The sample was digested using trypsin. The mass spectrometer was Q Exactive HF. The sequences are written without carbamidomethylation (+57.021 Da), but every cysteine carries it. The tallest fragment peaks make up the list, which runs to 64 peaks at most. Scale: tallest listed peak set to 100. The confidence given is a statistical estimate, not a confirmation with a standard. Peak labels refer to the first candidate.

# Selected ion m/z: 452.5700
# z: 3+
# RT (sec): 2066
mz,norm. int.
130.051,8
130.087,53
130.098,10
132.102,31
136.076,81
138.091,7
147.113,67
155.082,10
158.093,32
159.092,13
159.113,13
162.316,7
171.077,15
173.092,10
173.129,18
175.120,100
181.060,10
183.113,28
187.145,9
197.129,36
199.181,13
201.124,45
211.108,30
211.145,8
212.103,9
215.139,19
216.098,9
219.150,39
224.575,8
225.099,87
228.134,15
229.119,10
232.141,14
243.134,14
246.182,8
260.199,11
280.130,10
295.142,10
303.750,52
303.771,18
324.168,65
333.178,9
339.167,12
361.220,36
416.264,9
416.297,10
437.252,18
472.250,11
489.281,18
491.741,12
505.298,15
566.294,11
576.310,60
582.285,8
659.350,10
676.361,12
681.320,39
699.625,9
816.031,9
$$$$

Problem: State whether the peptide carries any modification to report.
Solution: Negative.

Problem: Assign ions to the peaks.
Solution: 175.120: y_1 +R; 361.220: y_3 +SV; 489.281: y_4 +Q; 576.310: y_5 +S; 225.099: b_2 +SH; 324.168: b_3 +V; 437.252: b_4 +L; 566.294: b_5 +E; 681.320: b_6 +D; 158.093: y_1-NH3; 472.250: y_4-NH3; 582.285: b_11-H2O++

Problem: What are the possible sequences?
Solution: SHVLEDVSQSVR
Est. probability: 99%
Other candidates: none found

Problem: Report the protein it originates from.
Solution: Synemin (SYNM, A0A9L0S1K2), residues 1112 to 1123.

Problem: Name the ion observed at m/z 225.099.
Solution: The signal at m/z 225.099 is annotated b_2: the first 2 residues (SH), charge 1+.